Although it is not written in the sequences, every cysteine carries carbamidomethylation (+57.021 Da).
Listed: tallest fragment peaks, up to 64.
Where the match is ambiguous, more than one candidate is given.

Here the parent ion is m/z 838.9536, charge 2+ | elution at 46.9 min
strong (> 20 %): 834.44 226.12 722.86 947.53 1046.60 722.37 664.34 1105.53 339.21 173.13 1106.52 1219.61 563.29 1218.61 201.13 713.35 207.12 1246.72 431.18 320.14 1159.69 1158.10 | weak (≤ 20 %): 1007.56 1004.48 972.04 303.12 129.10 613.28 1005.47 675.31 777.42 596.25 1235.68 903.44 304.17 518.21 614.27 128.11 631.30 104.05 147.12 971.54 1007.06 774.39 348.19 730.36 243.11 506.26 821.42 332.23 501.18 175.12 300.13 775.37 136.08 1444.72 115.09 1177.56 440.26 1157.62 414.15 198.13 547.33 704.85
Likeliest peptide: MGNQSIVIGITGGTGSGK - fairly high, 90%
PTMs: none | Formula: C69H121N21O25S | Calculated mass: 1675.8563 Da | Intensity explained: 41% | Protein's organism: Brochothrix thermosphacta | Precursor neutral mass: 1675.893 Da
Assignments: 147.12: y(1), 348.19: y(4), 506.26: y(6), 563.29: y(7), 664.34: y(8), 777.42: y(9), 834.44: y(10), 947.53: y(11), 1046.60: y(12), 1159.69: y(13), 1246.72: y(14), 303.12: b(3), 431.18: b(4), 518.21: b(5), 631.30: b(6), 730.36: b(7), 129.10: y(1)-H2O, 414.15: b(4)-NH3, 501.18: b(5)-NH3, 613.28: b(6)-H2O, 614.27: b(6)-NH3, 300.13: internal GNQ, 104.05: imm M

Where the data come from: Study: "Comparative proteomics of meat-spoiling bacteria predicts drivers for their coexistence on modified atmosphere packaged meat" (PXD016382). The sample: material: bacterial cells; medium: meat simulation medium; time: exponential growth phase. Protein cleavage by trypsin. Acquired on Q Exactive HF-X with HCD.